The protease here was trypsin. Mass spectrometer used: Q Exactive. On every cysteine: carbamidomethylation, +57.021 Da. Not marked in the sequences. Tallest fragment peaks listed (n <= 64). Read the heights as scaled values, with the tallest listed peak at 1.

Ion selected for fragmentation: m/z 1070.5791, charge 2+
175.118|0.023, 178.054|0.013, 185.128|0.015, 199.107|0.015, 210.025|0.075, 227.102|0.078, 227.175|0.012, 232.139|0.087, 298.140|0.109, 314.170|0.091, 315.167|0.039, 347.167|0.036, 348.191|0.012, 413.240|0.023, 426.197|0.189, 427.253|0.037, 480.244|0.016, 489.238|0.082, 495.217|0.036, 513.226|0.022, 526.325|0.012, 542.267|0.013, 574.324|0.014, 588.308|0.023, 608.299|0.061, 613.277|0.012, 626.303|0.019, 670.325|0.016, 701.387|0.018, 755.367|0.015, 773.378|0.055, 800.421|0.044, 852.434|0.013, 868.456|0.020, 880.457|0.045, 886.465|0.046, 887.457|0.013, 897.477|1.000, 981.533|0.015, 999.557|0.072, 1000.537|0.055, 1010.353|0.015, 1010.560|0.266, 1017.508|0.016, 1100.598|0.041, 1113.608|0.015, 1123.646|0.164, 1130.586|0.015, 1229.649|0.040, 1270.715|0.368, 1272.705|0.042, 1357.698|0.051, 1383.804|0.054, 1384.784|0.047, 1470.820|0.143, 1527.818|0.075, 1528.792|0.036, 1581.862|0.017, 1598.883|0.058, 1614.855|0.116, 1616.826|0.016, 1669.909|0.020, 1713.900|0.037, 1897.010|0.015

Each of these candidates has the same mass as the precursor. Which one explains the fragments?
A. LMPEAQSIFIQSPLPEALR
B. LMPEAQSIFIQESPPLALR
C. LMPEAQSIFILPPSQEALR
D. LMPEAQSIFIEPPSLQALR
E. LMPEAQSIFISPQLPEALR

C, sequence LMPEAQSIFILPPSQEALR. Count of matched b and y ions: 12 for A, 12 for B, 14 for C, 12 for D and 12 for E.

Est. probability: 0.99
Matched peaks:
mz,ion
897.48,y8
1270.72,y11
1010.56,y9
426.20,int(PEAQ)
1123.65,y10
1470.82,y13
298.14,int(PEA)
314.17,int(EAL)
227.10,int(PE)
1598.88,y14
1383.80,y12
880.46,y8-NH3
800.42,y7
175.12,y1
513.23,int(PEAQS)
1669.91,y15
1581.86,y14-NH3
1017.51,b9
670.33,b6
1130.59,b10
199.11,int(PE-CO)
185.13,int(AL)
852.43,b8-H2O
542.27,b5
348.19,int(SIF)
227.18,int(IL)